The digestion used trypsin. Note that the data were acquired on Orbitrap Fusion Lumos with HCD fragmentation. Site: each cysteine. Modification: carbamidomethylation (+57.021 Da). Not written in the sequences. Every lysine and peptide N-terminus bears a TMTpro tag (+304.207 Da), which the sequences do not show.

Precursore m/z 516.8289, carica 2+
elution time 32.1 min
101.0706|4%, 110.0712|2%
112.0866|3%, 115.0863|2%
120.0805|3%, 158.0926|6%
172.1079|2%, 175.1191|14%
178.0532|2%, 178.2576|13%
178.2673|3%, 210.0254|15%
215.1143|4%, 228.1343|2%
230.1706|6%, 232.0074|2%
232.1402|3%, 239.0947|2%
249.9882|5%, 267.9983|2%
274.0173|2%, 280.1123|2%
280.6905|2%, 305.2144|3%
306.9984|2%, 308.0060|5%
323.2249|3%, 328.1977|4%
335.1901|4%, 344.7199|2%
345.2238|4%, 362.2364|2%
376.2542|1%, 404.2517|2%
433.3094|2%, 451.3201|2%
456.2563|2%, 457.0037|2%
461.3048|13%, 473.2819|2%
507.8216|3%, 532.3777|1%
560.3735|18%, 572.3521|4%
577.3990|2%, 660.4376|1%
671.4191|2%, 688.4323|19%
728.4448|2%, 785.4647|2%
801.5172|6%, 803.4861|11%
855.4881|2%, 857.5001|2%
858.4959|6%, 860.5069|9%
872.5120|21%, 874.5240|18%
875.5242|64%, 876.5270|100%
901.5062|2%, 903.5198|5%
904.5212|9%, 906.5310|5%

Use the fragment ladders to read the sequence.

Taking the precursor at m/z 516.8289 with its charge of 2+, we get a neutral mass of 1031.643 Da.

y ions: C-terminus first, starting mass water plus a proton (19.018):
y1 175.1191: +156.1013 = R
y2 232.1402: +57.0211 = G
y3 345.2238: +113.0836 = L/I
y4 473.2819: +128.0581 = Q
y5 572.3521: +99.0702 = V
y6 671.4191: +99.0670 = V
MH+ minus the last y ion: 361.23 = G with the terminal +304.21

b ladder (N-terminus first), start = proton (1.007):
b1 362.2364: +361.2291 = G with the terminal +304.21
b2 461.3048: +99.0684 = V
b3 560.3735: +99.0687 = V
b4 688.4323: +128.0588 = Q
b5 801.5172: +113.0849 = L/I
From the final b ion to the whole peptide (MH+ minus water): 213.12 = maybe G + R, or N + V; order not shown

Peptide match GVVQLGR; calc. mass 1031.641 Da. The ladders do not distinguish L from I.

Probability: 0.99
Ion assignments:
175.1191 y1
232.1402 y2
345.2238 y3
473.2819 y4
572.3521 y5
671.4191 y6
362.2364 b1
461.3048 b2
560.3735 b3
688.4323 b4
801.5172 b5
158.0926 y1-NH3
215.1143 y2-NH3
328.1977 y3-NH3
456.2563 y4-NH3
433.3094 a2
532.3777 a3
660.4376 a4
507.8216 precursor-H2O(2+)
101.0706 imm. Q
112.0866 imm. R-NH3
305.2144 tag ion